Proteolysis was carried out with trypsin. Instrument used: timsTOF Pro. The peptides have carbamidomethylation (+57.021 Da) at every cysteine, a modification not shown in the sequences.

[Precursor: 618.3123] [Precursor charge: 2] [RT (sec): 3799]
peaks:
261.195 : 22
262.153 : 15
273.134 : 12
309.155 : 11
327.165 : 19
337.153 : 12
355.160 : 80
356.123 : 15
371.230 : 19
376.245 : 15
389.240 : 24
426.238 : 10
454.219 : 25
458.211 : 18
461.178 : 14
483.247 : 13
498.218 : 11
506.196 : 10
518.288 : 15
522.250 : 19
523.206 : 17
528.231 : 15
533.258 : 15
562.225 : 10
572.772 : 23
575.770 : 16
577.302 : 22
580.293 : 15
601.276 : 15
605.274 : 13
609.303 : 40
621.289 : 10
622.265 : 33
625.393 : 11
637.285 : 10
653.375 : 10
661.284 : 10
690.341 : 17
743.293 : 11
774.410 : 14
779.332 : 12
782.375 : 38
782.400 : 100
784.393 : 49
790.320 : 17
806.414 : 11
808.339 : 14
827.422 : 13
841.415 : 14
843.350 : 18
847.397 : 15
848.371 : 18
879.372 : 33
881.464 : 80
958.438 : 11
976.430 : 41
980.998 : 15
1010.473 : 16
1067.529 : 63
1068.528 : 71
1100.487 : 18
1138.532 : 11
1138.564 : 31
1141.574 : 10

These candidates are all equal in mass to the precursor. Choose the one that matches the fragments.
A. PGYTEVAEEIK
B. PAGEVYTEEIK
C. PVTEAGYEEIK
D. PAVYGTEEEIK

The answer is PAGEVYTEEIK, option B. The b and y ion matches total 5 for A, 8 for B, 5 for C and 6 for D.

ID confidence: confident
Assignments: a4 327.17, b4-H2O 337.15, b4 355.16, y3-H2O 371.23, y3 389.24, y4 518.29, internal YTEE 523.21, precursor-H2O++ 609.30, y6 782.40, y7 881.46, b9 976.43, y9 1067.53, y9 isotope 1068.53, y10 1138.56